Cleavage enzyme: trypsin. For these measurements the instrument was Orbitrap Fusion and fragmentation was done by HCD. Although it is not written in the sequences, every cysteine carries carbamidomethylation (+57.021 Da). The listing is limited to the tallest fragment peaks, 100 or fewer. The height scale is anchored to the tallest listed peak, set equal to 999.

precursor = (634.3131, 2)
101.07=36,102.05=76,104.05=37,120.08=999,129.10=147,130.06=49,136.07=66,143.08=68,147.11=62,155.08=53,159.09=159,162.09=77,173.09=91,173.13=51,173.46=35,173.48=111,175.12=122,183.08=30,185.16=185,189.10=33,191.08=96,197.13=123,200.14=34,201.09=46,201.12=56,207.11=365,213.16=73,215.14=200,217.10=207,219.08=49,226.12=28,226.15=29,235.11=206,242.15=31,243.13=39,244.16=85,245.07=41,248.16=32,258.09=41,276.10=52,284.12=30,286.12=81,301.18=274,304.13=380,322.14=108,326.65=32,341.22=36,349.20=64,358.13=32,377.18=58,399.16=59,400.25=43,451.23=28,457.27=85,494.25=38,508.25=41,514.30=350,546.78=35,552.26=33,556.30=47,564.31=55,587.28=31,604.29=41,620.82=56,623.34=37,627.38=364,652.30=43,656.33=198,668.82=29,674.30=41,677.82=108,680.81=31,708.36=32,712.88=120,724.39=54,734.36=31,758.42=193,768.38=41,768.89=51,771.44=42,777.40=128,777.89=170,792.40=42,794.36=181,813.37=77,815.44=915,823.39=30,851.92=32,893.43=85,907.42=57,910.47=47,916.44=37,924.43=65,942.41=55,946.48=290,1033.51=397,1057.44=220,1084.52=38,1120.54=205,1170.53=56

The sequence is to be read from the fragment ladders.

For precursor m/z 634.3131 and charge 2+: neutral mass 1266.612 Da.

y series, C-terminal end first, starting from the mass of water plus a proton (19.018):
y1 147.11: +128.09 = K
y2 244.16: +97.05 = P
y3 301.18: +57.02 = G
y4 400.25: +99.07 = V
y5 457.27: +57.02 = G
y6 514.30: +57.03 = G
y7 627.38: +113.08 = L/I
y8 758.42: +131.04 = M
y9 815.44: +57.02 = G
y10 946.48: +131.04 = M
y11 1033.51: +87.03 = S
y12 1120.54: +87.03 = S
The whole peptide (MH+) lies 147.08 above the last y ion, matching F

b ions read from the N-terminal end; the starting point is a proton (1.007):
b2 235.11: +234.10 = a gap that could be A + Y, or F + S, or H + P
b3 322.14: +87.03 = S

The matched peptide reads FSSMGMLGGVGPK and has a calculated mass of 1266.610 Da. The mass differences alone cannot distinguish L from I.

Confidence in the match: 0.99
Labelled peaks: 120.08 immonium F, 815.44 y9, 1033.51 y11, 304.13 b3-H2O, 207.11 a2, 627.38 y7, 514.30 y6, 946.48 y10, 301.18 y3, 217.10 b2-H2O, 235.11 b2, 1120.54 y12, 758.42 y8, 129.10 y1-H2O, 322.14 b3, 191.08 internal SM-CO, 457.27 y5, 244.16 y2, 147.11 y1, 155.08 internal GP, 276.10 internal SMG, 219.08 internal SM, 400.25 y4, 508.25 y11-H2O^2+, 258.09 internal SMG-H2O, 104.05 immonium M, 552.26 y12-NH3^2+, 226.15 y2-H2O